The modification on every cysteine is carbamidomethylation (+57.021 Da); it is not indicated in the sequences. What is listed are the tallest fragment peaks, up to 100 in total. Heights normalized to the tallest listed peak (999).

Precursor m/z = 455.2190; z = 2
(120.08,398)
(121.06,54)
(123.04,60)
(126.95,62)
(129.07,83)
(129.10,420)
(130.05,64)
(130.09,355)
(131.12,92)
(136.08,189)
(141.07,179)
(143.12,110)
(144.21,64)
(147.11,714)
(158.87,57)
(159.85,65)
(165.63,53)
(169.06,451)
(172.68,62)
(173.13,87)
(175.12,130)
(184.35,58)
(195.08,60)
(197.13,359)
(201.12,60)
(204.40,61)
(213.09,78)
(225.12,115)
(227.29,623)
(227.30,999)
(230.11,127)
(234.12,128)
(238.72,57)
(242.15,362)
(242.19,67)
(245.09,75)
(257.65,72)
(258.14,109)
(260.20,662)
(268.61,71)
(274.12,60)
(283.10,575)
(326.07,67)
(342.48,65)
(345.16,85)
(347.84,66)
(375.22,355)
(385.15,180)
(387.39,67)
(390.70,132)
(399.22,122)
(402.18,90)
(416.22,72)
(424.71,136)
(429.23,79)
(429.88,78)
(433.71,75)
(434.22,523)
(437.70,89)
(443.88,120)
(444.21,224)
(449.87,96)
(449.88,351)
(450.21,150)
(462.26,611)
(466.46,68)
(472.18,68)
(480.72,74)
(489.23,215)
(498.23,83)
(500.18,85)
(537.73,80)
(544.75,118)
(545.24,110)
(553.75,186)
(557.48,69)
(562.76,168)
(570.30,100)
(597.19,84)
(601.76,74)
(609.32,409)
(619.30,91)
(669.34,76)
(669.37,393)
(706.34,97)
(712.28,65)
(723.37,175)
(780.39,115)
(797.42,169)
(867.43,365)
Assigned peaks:
147.11,y1+ +K
260.20,y2+ +L
375.22,y3+ +D
462.26,y4+ +S
609.32,y5+ +F
723.37,y6+ +N
780.39,y7+ +G
129.10,y1-H2O+
130.09,y1-NH3+
242.19,y2-H2O+
706.34,y6-NH3+
169.06,b2-H2O+
283.10,b3-H2O+
120.08,Imm-F
Sequence: EGNFSDLK
ID confidence: 99%
Elemental formula: C39H60N10O15
Calculated mass: 908.4240 Da
Precursor neutral mass: 908.423 Da

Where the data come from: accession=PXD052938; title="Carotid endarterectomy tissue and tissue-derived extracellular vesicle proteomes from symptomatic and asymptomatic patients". Organism of origin: Homo sapiens. The protease used was trypsin. These are HCD spectra acquired on Orbitrap Exploris 480.